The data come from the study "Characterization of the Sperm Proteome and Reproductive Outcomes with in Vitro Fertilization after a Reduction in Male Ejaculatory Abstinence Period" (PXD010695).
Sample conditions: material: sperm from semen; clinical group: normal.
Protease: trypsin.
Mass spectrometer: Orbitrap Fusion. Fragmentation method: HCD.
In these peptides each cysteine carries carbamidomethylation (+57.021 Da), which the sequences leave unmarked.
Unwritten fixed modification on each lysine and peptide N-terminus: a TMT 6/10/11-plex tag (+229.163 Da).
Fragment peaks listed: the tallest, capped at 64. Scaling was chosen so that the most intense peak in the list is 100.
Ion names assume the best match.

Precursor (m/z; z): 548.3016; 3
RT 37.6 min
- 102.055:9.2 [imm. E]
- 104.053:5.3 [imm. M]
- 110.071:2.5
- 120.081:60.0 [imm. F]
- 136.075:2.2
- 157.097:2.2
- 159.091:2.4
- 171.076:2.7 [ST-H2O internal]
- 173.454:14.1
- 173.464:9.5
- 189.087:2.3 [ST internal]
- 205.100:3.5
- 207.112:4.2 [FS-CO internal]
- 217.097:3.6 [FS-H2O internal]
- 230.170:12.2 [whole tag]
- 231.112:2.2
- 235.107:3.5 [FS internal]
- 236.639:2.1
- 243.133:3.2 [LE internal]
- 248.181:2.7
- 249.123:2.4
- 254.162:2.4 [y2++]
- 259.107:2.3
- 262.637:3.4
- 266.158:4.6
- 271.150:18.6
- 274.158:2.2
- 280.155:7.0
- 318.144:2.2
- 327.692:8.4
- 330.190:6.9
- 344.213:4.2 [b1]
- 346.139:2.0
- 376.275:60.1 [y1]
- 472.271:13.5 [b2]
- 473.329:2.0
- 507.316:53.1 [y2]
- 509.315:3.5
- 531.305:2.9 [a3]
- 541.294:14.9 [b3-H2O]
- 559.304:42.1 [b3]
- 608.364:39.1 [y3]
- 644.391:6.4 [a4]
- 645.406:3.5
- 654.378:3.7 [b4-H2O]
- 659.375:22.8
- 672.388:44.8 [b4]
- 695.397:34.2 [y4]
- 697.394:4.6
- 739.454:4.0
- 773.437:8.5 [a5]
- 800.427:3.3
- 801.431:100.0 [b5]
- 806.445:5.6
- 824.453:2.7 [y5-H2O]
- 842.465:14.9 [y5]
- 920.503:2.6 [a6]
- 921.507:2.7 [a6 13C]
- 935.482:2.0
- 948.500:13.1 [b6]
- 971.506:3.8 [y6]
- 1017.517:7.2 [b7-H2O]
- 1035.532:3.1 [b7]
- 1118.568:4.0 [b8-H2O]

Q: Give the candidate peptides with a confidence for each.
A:
1. NQSLEFSTMK (firm, 99%)

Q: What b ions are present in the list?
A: b1, b2, b3, b4, b5, b6 and b7.

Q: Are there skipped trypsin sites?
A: None were missed.

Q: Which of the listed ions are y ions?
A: y1, y2, y3, y4, y5 and y6.

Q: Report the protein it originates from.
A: A-kinase anchor protein 4 (AKAP4, Q5JQC9), residues 462 to 471.